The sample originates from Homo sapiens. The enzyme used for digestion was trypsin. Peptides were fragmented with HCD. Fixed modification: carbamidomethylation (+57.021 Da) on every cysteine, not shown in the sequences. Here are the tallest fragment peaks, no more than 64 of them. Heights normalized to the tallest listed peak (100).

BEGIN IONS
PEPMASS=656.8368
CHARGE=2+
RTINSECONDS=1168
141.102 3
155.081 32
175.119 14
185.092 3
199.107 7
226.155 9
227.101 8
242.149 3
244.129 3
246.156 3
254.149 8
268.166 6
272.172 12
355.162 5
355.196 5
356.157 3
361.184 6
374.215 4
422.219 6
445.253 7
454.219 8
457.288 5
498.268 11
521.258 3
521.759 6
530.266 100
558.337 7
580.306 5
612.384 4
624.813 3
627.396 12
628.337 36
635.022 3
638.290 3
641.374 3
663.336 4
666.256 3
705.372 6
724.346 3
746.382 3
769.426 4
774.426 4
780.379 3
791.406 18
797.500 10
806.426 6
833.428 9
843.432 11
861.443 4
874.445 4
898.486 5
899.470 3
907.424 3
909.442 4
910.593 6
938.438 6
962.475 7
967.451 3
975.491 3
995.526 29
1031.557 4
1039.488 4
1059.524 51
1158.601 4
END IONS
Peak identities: b2+ (155.081) | y1+ (175.119) | int PE-CO (199.107) | a3+ (226.155) | int PE (227.101) | y2+ (246.156) | b3+ (254.149) | int PEQ (355.162) | y3+ (374.215) | y4+ (445.253) | y9-CH4SO++ (498.268) | y9-H2O++ (521.258) | y9-NH3++ (521.759) | y9++ (530.266) | y5+ (558.337) | y6-CH4SO+ (641.374) | y6+ (705.372) | y7+ (833.428) | y8+ (962.475) | y9-CH4SO+ (995.526) | y9+ (1059.524) | y10+ (1158.601)
Proposed sequence: GPVPEQM(ox)LAQAR
Reliability: almost certain
Alternative assignments: none close
Calculated monoisotopic mass: 1311.6605 Da
Explained intensity: 58%
Cleavages seen: 10 of 11
Protein's organism: Homo sapiens
Residues whose order the peaks leave open: G1-P2